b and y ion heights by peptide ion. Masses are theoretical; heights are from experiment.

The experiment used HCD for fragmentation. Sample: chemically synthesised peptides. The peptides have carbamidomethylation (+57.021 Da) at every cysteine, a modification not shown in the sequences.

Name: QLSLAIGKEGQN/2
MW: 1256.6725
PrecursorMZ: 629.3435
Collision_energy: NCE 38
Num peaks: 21
133.061 24 y1
242.150 74 b2
261.119 9 y2
318.141 7 y3
329.182 44 b3
373.196 2 y7^2+
442.266 8 b4
447.183 11 y4
499.287 21 b10^2+
513.303 6 b5
563.317 2 b11^2+
575.278 25 y5
626.387 1 b6
632.300 100 y6
683.409 1 b7
745.384 42 y7
816.421 34 y8
929.505 7 y9
997.568 1 b10
1016.537 17 y10
1129.621 2 y11

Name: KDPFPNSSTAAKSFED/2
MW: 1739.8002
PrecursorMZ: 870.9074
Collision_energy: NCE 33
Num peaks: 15
244.129 71 b2
488.250 65 b4
625.283 34 y5
627.286 75 y12^2+
666.333 28 b13^2+
696.320 37 y6
749.346 42 y14^2+
767.357 22 y7
868.405 17 y8
873.410 14 b8
955.437 14 y9
1045.495 25 b10
1116.532 46 b11
1244.627 23 b12
1253.564 100 y12

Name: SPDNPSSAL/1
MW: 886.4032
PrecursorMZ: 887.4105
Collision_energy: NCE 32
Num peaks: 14
132.102 1 y1
185.092 22 b2
203.139 4 y2
290.171 6 y3
300.119 22 b3
377.203 5 y4
414.162 77 b4
474.256 100 y5
511.215 17 b5
588.299 7 y6
598.247 17 b6
685.279 12 b7
756.316 16 b8
800.378 5 y8

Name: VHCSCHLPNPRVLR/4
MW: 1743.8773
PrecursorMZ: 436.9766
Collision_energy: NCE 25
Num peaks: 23
175.119 4 y1
237.135 18 b2
284.512 1 y7^3+
288.203 2 y2
320.716 2 y5^2+
367.893 4 y9^3+
387.271 2 y3
391.147 19 b6^2+
397.165 2 b3
421.236 3 y10^3+
426.264 100 y7^2+
447.689 6 b7^2+
450.247 4 y11^3+
482.806 25 y8^2+
484.197 1 b4
503.591 70 y12^3+
549.277 51 y13^3+
551.336 12 y9^2+
631.351 3 y10^2+
644.228 3 b5
674.867 5 y11^2+
754.882 5 y12^2+
781.287 7 b6

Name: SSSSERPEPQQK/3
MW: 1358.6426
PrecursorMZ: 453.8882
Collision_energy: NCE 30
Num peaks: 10
147.113 18 y1
175.071 23 b2
275.171 6 y2
441.743 5 y7^2+
500.283 21 y4
506.265 10 y8^2+
549.781 31 y9^2+
593.297 100 y10^2+
636.813 36 y11^2+
726.378 6 y6